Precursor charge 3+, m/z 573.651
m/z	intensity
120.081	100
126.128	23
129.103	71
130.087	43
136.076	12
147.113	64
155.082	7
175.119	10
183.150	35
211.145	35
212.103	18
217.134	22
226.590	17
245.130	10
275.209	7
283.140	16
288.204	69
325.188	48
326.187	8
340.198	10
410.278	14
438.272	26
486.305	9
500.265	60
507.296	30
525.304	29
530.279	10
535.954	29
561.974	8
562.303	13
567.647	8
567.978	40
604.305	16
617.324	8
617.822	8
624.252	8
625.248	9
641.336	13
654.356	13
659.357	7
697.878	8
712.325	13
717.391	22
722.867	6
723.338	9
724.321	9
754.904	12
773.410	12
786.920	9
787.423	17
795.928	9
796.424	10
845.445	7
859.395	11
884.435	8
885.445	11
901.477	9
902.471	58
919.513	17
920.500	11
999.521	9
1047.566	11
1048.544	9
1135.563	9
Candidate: LNPISFNRARFDLR - likely, 70% or LPNISFNRARFDLR - unlikely, 15%
Observed mass: 1717.931 Da
Labelled peaks (top candidate): y1 = 175.119, y2 = 288.204, y8 = 1047.566, y10++ = 641.336, y11++ = 697.878, b3 = 325.188, b4 = 438.272, b5 = 525.304, b5-H2O = 507.296, b6-H2O = 654.356, a4 = 410.278, parent-H2O+++ = 567.647, parent-NH3+++ = 567.978, F immonium = 120.081
Looks chimeric with: FPGQLNSDLR (2+, m/z 573.80): b2 = 245.130, y5 = 604.305, y6 = 717.391, y7 = 845.445, b8 = 859.395, y8 = 902.471, y9 = 999.521

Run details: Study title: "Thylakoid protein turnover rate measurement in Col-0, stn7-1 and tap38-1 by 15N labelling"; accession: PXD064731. Sample source (organism): Arabidopsis thaliana. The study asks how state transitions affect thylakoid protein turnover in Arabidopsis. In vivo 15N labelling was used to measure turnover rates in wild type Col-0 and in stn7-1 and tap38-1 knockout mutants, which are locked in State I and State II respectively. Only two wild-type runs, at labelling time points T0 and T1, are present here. Sample details: strain: Col-0; genotype: wild type; treatment: 15N metabolic labelling. The protease used was trypsin. For these measurements the instrument was Orbitrap Exploris 240 and fragmentation was done by HCD.